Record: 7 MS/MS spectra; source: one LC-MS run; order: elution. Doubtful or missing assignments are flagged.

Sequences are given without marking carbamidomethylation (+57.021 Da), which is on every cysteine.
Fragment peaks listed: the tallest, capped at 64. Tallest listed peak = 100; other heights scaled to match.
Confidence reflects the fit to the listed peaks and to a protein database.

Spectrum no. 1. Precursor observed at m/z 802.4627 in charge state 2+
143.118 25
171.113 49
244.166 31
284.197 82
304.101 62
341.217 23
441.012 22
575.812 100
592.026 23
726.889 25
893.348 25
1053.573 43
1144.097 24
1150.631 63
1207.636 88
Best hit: AVLLGPPGAGK(ac)GTQAPK
Confidence in the match: fairly high
Runners-up: none
Chemical formula: C72H122N20O21; Calculated monoisotopic mass: 1602.9093 Da; Taxon: Mus musculus
Labelled peaks:
143.118 → a2
171.113 → b2
244.166 → y2
284.197 → b3
575.812 → y12++
1053.573 → y11
1150.631 → y12
1207.636 → y13

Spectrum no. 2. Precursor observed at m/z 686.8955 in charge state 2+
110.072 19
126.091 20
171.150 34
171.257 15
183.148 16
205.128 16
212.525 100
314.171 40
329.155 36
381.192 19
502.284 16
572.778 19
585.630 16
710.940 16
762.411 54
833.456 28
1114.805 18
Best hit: VVDLLAPYAK(ac)GGK
Confidence in the match: medium
Runners-up: VVDLLAPYAKGGK(ac), very low
The doubt is over which residue is modified.
Taxon: Mus musculus
Labelled peaks under the best match:
126.091 → immonium K(ac)-NH3
171.150 → a2
314.171 → b3
762.411 → y7
833.456 → y8

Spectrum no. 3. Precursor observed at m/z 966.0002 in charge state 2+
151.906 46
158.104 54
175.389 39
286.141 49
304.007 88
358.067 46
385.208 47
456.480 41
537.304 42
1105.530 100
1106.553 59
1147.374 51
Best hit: LGDVISIQPCPDVK(ac)YGK
Confidence in the match: medium
Runners-up: LGDVISIQPCPDVKYGK(ac), very low
The doubt is over which residue is modified.
Taxon: Mus musculus
Labelled peaks under the best match:
286.141 → b3
385.208 → b4
537.304 → y4
1105.530 → y9

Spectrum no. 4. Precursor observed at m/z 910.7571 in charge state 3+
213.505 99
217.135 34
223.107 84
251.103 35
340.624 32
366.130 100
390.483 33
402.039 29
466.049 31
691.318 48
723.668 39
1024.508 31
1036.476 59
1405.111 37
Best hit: SYDVPPPPMEPDHPFYSNISK(ac)DR
Confidence in the match: low
Runners-up: none
Labelled peaks:
223.107 → a2
251.103 → b2
366.130 → b3
1024.508 → y8
1036.476 → y17++

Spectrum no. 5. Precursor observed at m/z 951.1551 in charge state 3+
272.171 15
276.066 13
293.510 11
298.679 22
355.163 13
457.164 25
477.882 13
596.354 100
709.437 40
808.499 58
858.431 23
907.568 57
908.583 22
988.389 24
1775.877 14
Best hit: GYLGPEQLPDCLK(ac)GCDVVVIPAGVPR
Confidence in the match: low
Runners-up: none
Labelled peaks:
272.171 → y2
276.066 → int(DC)
298.679 → y6++
355.163 → int(PEQ)
596.354 → y6
709.437 → y7
808.499 → y8
858.431 → b8
907.568 → y9

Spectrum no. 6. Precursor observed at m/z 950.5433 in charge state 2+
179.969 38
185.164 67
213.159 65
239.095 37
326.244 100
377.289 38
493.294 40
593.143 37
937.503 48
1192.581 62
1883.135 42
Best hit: VILLVK(ac)AGQAVDDFIEK
Confidence in the match: low
Runners-up: VILLVKAGQAVDDFIEK(ac), very low
The doubt is over which residue is modified.
Labelled peaks under the best match:
185.164 → a2
213.159 → b2
326.244 → b3
1192.581 → y11

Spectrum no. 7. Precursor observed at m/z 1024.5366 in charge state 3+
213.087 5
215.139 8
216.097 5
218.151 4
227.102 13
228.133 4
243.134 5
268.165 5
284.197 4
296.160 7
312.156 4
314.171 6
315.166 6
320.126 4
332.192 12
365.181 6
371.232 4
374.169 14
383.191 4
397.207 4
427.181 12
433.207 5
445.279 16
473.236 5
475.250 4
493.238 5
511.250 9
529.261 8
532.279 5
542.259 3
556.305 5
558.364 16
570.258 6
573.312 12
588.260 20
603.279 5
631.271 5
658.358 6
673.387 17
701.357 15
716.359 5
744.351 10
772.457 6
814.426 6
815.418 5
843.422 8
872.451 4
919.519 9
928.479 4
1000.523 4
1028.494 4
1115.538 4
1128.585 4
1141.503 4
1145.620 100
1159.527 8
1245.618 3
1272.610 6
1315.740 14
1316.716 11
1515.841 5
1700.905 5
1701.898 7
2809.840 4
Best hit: ELASQPDVDGFLVGGASLK(ac)PEFVDIINAK
Confidence in the match: high
Runners-up: none
Chemical formula: C139H219N33O45; Calculated monoisotopic mass: 3070.5863 Da; Taxon: Mus musculus
Labelled peaks:
213.087 → int(PD)
215.139 → a2
216.097 → int(SQ)
218.151 → y2
227.102 → int(PE)
228.133 → int(IN)
243.134 → b2
268.165 → int(K(ac)P)
284.197 → int(LK(ac))
296.160 → b3-H2O
312.156 → int(PDV)
314.171 → b3
315.166 → y3-NH3
320.126 → int(DGF)
332.192 → y3
374.169 → int(PEF)
383.191 → b4-H2O
397.207 → int(K(ac)PE)
427.181 → int(PDVD)
433.207 → int(DGFL)
445.279 → y4
473.236 → int(PEFV)
511.250 → b5-H2O
529.261 → b5
558.364 → y5
573.312 → y10++
631.271 → int(PDVDGF)
658.358 → y11++
673.387 → y6
772.457 → y7
919.519 → y8
1128.585 → y10-NH3
1141.503 → b11-H2O
1145.620 → y10
1159.527 → b11
1272.610 → b12
1315.740 → y11
1515.841 → y13
1700.905 → y16
1701.898 → y16 isotope

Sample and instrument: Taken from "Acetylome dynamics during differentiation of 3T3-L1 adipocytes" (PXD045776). Organism(s): Mus musculus. Recorded for this sample: strain: 3T3-L1; material: differentiating adipocyte cells; extract: acetyl-lysine peptide immunoaffinity enrichment. Digestion protease: trypsin. For these measurements the instrument was Q Exactive HF.